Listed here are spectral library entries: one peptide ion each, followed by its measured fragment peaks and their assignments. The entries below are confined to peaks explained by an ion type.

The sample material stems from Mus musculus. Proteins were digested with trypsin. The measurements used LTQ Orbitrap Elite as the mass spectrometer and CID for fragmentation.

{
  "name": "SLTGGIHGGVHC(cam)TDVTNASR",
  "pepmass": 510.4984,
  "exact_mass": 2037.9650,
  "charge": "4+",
  "msms": [[173.129, 0.107, "a2"], [201.124, 0.112, "b2"], [262.151, 0.024, "y2"], [274.643, 0.026, "y5^2"], [302.171, 0.016, "b3"], [324.678, 0.015, "b7-18^2"], [333.188, 0.042, "y3"], [447.231, 0.123, "y4"], [499.762, 0.021, "b11-18^2"], [512.229, 0.014, "y9^2"], [531.587, 0.027, "b16^3"], [548.279, 0.088, "y5"], [579.942, 0.058, "y17^3"], [613.625, 1.000, "y18^3"], [647.349, 0.027, "y6"], [687.315, 0.026, "y13^2"], [687.816, 0.075, "b14-18^2"], [696.821, 0.013, "b14^2"], [737.349, 0.062, "b15-18^2"], [746.354, 0.022, "b15^2"], [762.374, 0.029, "y7"], [787.871, 0.012, "b16-18^2"], [788.377, 0.016, "b16-18^2+i"], [863.420, 0.011, "y8"]]
}
P(correct): 99%